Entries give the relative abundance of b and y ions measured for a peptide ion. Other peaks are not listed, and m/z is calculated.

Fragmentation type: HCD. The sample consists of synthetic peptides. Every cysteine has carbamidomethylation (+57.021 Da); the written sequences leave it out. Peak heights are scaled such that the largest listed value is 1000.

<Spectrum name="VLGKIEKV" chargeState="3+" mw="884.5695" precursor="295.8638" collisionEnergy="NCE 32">
<mass>118.0863 213.1598 246.1812 270.1812 308.7050 337.2158 375.2238 488.3079 616.4028 673.4243</mass>
<relInt>289 24 1000 108 72 193 385 458 72 446</relInt>
<ann>"y1" "b2" "y2" "b3" "y5++" "y6++" "y3" "y4" "y5" "y6"</ann>
</Spectrum>

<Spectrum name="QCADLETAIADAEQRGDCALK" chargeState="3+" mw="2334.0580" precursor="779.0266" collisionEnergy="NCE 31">
<mass>147.1128 260.1969 289.0965 331.2340 360.1336 474.2400 475.1606 491.2646 574.2798 631.7933 663.3130 667.3119 723.8539 759.3725 809.8963 819.4141 865.3941 874.4176 930.9597 947.4727 988.4731 1023.9916 1076.5153 1104.0070 1147.5525 1262.5793 1333.6165 1446.7006</mass>
<relInt>281 158 228 35 70 88 35 228 333 105 18 351 316 491 1000 35 193 842 368 88 386 526 53 53 140 140 175 35</relInt>
<ann>"y1" "y2" "b2" "y3" "b3" "y8++" "b4" "y4" "y10++" "y11++" "y6" "y12++" "y13++" "y14++" "y15++" "y7" "b16++" "y16++" "y17++" "y8" "y18++" "y19++" "y9" "y20++" "y10" "y11" "y12" "y13"</ann>
</Spectrum>

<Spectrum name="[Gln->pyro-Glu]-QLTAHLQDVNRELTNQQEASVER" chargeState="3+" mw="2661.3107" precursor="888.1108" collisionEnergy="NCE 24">
<mass>175.1190 225.1234 304.1616 326.1711 403.2299 473.7331 490.2620 530.7545 534.2671 561.2991 581.2784 630.3282 647.3511 690.3417 694.8495 751.3915 775.4097 780.3923 801.9153 818.4003 837.4137 858.9368 886.9479 890.4366 922.9661 944.4614 946.4589 986.9954 989.5051 1008.4907 1051.5167 1060.5018 1065.0327 1130.5513 1133.5621 1161.5494 1169.0807 1244.6068 1274.6335</mass>
<relInt>250 20 40 150 20 30 90 30 770 240 40 90 450 170 150 290 220 220 210 190 190 190 910 350 220 470 100 120 60 1000 130 150 880 50 220 160 30 80 50</relInt>
<ann>"y1" "b2" "y2" "b3" "y3" "y8++" "y4" "y9++" "b5" "y5" "y10++" "b11++" "b6" "y6" "b12++" "b13++" "b7" "y13++" "b14++" "y7" "y14++" "b15++" "y15++" "b8" "b16++" "y16++" "y8" "b17++" "b9" "y17++" "b18++" "y9" "y18++" "b20++" "y19++" "y10" "y20++" "b22++" "y11"</ann>
</Spectrum>

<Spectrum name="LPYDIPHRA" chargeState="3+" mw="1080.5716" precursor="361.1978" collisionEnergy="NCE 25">
<mass>211.1441 240.6375 246.1561 297.1795 354.6930 383.2150 436.2247 480.2677 484.7511 489.2344 593.3518 708.3787 871.4421</mass>
<relInt>32 175 48 95 32 143 270 1000 730 175 159 270 143</relInt>
<ann>"b2" "y4++" "y2" "y5++" "y6++" "y3" "y7++" "y4" "y8++" "b4" "y5" "y6" "y7"</ann>
</Spectrum>

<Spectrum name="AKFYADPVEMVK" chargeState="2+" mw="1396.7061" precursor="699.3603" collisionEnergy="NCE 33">
<mass>147.1128 200.1394 246.1812 347.2078 377.2217 506.2643 510.2711 511.2531 581.3082 605.3327 663.8417 696.3351 702.3855 817.4124 888.4495 892.4564 1021.4989 1051.5128 1152.5394 1198.5813 1251.6078</mass>
<relInt>140 640 100 350 160 160 110 40 40 20 100 100 1000 210 390 30 70 430 60 580 20</relInt>
<ann>"y1" "b2" "y2" "b3" "y3" "y4" "b4" "b9++" "b5" "y5" "y11++" "b6" "y6" "y7" "y8" "b8" "b9" "y9" "b10" "y10" "b11"</ann>
</Spectrum>

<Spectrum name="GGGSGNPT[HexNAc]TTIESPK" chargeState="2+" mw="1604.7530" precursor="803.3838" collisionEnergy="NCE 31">
<mass>115.0502 147.1128 172.0717 244.1656 259.1037 316.1252 331.1976 430.1681 460.2402 573.3243 674.3719 775.4196 1176.5994</mass>
<relInt>70 130 120 570 590 380 880 770 570 540 990 1000 960</relInt>
<ann>"b2" "y1" "b3" "y2" "b4" "b5" "y3" "b6" "y4" "y5" "y6" "y7" "y9"</ann>
</Spectrum>